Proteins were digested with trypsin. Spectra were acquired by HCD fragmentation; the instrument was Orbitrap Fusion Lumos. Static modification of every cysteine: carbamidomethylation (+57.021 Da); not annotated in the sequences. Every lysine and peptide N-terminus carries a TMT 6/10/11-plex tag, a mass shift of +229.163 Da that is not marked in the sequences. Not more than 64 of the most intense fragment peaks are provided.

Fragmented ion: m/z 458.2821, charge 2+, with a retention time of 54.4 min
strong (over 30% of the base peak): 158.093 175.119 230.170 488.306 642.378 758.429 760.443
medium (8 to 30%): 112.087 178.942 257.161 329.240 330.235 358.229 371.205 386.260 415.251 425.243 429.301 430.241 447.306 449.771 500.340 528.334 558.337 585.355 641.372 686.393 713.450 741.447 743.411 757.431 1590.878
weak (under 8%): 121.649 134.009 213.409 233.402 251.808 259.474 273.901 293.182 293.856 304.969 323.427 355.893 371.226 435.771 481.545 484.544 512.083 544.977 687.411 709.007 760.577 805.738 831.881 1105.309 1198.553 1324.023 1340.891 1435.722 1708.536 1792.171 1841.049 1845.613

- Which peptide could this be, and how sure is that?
  QGIGGVR (confidence 0.99)

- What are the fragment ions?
  y1: 175.119
y6: 558.337
b1: 358.229
b2: 415.251
b3: 528.334
b4: 585.355
b5: 642.378
b6: 741.447
y1-NH3: 158.093
y2-NH3: 257.161
y4-NH3: 371.205
a1: 330.235
a3: 500.340
a6: 713.450
p-NH3^2+: 449.771
immonium R-NH3: 112.087
tag ion: 230.170

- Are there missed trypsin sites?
  Missed cleavages: none.

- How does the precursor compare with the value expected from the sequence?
  Calculation gives m/z 458.2823, hence an error of -0.4 ppm.

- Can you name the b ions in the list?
  b1, b2, b3, b4, b5 and b6.

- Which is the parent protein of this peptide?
  Iron-sulfur cluster carrier protein (Synpcc7942_1105, Q31P84), residues 92 to 98.